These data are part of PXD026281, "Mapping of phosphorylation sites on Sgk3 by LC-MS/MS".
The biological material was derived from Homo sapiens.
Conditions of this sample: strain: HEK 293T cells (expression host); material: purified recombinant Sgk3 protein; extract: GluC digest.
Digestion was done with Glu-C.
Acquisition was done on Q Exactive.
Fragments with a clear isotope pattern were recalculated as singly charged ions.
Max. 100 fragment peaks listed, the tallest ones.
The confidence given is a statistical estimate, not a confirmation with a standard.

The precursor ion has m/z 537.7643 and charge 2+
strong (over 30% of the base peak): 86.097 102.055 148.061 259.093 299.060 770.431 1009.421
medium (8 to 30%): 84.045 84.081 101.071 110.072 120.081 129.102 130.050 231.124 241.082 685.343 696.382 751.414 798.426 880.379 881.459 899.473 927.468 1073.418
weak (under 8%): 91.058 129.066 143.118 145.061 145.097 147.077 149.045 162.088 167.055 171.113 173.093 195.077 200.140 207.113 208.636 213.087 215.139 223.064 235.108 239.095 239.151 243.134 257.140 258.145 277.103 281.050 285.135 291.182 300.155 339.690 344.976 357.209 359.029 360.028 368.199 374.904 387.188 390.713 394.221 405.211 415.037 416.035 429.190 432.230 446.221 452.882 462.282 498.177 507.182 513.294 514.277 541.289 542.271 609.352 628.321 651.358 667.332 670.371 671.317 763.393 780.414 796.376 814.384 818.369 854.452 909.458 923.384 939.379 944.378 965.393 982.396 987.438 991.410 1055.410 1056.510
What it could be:
1) GAKHFSGLEE: 99%
Modified residues: none
Matched intensity: 53%
Backbone bonds with an ion: 8 of 9
Protein: T-complex protein 1 subunit theta (CCT8, P50990)
Position in protein: 18-27
Protein's organism: Homo sapiens
Residues the ladder does not order: G1-A2
Fragment assignments: y1 (148.061) | y2 (277.103) | y7 (818.369) | b2 (129.066) | b4 (394.221) | b5 (541.289) | b6 (628.321) | b7 (685.343) | b8 (798.426) | b9 (927.468) | y1-H2O (130.050) | y2-H2O (259.093) | b3-H2O (239.151) | b7-H2O (667.332) | b8-H2O (780.414) | b8-H2O++ (390.713) | b9-H2O (909.458) | a2 (101.071) | a5 (513.294) | a8 (770.431) | a9 (899.473) | int SGL (258.145) | int GLE (300.155) | int SGLE (387.188) | int FSGL (405.211) | int HFSG (429.190) | imm(E-H2O) (84.045) | imm(K-NH3) (84.081) | imm(L/I) (86.097) | imm(E) (102.055) | imm(H) (110.072) | imm(F) (120.081)